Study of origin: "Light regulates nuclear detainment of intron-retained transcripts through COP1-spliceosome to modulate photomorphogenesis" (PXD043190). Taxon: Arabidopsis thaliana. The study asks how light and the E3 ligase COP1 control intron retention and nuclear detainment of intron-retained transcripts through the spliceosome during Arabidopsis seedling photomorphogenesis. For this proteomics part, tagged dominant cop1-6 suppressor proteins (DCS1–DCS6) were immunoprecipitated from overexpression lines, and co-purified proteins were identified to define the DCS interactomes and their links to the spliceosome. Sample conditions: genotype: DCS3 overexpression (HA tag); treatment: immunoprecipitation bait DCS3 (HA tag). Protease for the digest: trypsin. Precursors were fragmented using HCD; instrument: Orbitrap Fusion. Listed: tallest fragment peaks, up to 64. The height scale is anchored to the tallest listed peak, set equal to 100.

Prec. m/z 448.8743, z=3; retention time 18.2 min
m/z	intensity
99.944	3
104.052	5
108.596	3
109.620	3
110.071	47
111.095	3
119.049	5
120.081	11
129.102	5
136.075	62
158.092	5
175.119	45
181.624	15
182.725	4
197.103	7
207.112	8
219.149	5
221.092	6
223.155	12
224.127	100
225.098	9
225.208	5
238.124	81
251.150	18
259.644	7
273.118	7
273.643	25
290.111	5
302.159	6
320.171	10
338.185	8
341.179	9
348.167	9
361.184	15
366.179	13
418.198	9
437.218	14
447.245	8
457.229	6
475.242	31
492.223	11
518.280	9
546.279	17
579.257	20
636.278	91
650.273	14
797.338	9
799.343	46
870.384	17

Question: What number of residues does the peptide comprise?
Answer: The peptide has 12 residues.

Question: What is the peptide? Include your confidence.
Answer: HLSHAYGSMADR
Assignment confidence: high, 99%

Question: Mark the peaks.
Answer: y6+ (636.278), b4++ (238.124), imm. Y (136.075), imm. H (110.071), y7+ (799.343), y1+ (175.119), b4+ (475.242), b5++ (273.643), y5+ (579.257), b2+ (251.150), b5+ (546.279), y8+ (870.384), y3+ (361.184), a2+ (223.155), y4+ (492.223), b3-H2O+ (320.171), int SH (225.098), b8-H2O++ (418.198), a5+ (518.280), b3+ (338.185), a4+ (447.245), int SH-CO (197.103), y2-NH3+ (273.118), int YG (221.092), b4-H2O+ (457.229), imm. M (104.052), y1-NH3+ (158.092)

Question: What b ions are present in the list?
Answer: b2, b3, b4 and b5.

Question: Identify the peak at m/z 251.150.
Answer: The ion at m/z 251.150 is b2+, corresponding to the first 2 residues (HL), charge 1+.